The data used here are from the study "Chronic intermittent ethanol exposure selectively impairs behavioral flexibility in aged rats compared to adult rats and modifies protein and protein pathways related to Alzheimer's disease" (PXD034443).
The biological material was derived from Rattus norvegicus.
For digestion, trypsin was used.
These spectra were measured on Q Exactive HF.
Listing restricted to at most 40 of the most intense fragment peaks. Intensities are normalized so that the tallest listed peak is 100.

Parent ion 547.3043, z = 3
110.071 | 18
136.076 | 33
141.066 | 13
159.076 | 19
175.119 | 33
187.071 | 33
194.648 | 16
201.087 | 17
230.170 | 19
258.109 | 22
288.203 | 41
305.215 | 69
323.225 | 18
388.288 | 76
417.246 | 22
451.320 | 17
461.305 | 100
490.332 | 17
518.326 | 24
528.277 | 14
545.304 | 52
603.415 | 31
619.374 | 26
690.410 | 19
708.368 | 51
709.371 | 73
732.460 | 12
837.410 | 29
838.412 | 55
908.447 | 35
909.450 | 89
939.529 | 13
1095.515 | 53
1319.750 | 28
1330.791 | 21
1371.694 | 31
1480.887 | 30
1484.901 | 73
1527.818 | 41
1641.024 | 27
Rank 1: LK[TMTpro]GEAEYQEIR (firm)
Modifications: a TMTpro tag on K2 | Formula: C66[13C]7H119N17[15N]2O23 | Share of listed intensity explained: 35% | Bond coverage: 8 of 10 | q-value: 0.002
Fragment matches:
y(1): 175.119
y(2): 288.203
y(3): 417.246
y(4): 545.304
y(5): 708.368
y(6): 837.410
y(7): 908.447
b(3): 603.415
b(4): 732.460
y(4)-NH3: 528.277
internal GEA: 258.109
internal K[TMTpro]GE: 619.374
internal K[TMTpro]GEA: 690.410
imm. Y: 136.076
whole tag: 305.215